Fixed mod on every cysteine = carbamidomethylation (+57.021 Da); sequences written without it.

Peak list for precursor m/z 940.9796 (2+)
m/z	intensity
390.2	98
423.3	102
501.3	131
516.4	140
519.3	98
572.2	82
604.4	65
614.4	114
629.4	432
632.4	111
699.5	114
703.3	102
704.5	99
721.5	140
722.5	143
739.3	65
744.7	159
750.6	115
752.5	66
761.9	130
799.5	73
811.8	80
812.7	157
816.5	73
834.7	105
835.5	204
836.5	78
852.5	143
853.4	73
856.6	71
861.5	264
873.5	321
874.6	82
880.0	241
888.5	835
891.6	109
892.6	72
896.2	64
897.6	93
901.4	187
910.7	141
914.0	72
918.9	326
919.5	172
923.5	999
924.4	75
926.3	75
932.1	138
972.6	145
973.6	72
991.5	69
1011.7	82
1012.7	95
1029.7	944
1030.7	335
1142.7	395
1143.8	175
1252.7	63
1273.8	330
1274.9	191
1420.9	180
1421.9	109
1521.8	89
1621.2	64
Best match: SGNTTFMIGVEDIRVNK (confident)
Elemental formula: C80H133N23O27S; Calculated monoisotopic mass: 1879.9462 Da; Error: -0.8 ppm; Bonds covered: 10 of 16; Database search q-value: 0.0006; Organism: Bacillus subtilis; Observed mass: 1879.945 Da; Order taken from the database: G2-T5, R14-K17
Fragment matches: [(1029.7, "y9"), (629.4, "y5"), (1142.7, "y10"), (1030.7, "y9 isotope"), (1273.8, "y11"), (873.5, "y7"), (835.5, "b8-NH3"), (1274.9, "y11 isotope"), (1420.9, "y12"), (1143.8, "y10 isotope"), (744.7, "y6"), (972.6, "y8"), (722.5, "b7-NH3"), (852.5, "b8"), (721.5, "b7-H2O"), (516.4, "y4"), (932.1, "precursor-H2O++"), (891.6, "b9-H2O"), (1421.9, "y12 isotope"), (1012.7, "y9-NH3"), (897.6, "y16++"), (1521.8, "b14 or y13"), (874.6, "y7 isotope"), (572.2, "y10++"), (1011.7, "y9-H2O"), (836.5, "b8-NH3 isotope"), (853.4, "b8 isotope"), (973.6, "y8 isotope"), (856.6, "y7-NH3"), (991.5, "b10-NH3"), (739.3, "b7"), (1252.7, "b12")]

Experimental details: Derived from Bacillus subtilis subsp. subtilis str. 168. The enzyme used for digestion was trypsin. These are CID spectra. The fragment scans are low resolution (about ±0.5 m/z).